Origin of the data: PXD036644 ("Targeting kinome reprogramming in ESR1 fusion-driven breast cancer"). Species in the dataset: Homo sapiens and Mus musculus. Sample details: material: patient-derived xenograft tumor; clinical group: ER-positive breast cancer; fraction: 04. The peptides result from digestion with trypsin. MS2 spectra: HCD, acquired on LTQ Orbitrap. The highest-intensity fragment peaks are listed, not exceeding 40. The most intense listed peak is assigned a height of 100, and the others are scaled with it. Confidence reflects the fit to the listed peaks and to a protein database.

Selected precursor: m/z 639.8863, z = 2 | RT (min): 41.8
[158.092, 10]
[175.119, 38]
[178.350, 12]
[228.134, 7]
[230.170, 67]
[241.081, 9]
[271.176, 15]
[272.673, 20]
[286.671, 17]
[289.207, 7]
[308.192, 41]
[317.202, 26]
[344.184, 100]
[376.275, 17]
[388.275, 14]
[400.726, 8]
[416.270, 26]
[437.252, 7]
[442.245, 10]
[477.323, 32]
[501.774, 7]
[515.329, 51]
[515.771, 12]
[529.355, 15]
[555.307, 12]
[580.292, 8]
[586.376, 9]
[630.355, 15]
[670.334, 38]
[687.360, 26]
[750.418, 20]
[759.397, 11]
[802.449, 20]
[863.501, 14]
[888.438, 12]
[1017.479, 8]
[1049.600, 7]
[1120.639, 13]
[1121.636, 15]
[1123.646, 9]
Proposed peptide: [TMT6plex]-SVLGTDTK[TMT6plex] (confidence 0.99)
Modified residues: a TMT 6/10/11-plex tag on the N-terminus and a TMT 6/10/11-plex tag on K8
Elemental formula: C50[13C]8H101N11[15N]2O18
Monoisotopic mass: 1277.7597 Da
Precursor mass error: -1.3 ppm
Intensity explained: 33%
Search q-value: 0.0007
Taxon: Homo sapiens
Observed mass: 1277.758 Da
Assigned peaks: 230.170 is whole tag, 289.207 is a1, 317.202 is b1, 376.275 is y1, 388.275 is a2, 416.270 is b2, 477.323 is y2, 529.355 is b3, 586.376 is b4, 750.418 is y5, 802.449 is b6, 863.501 is y6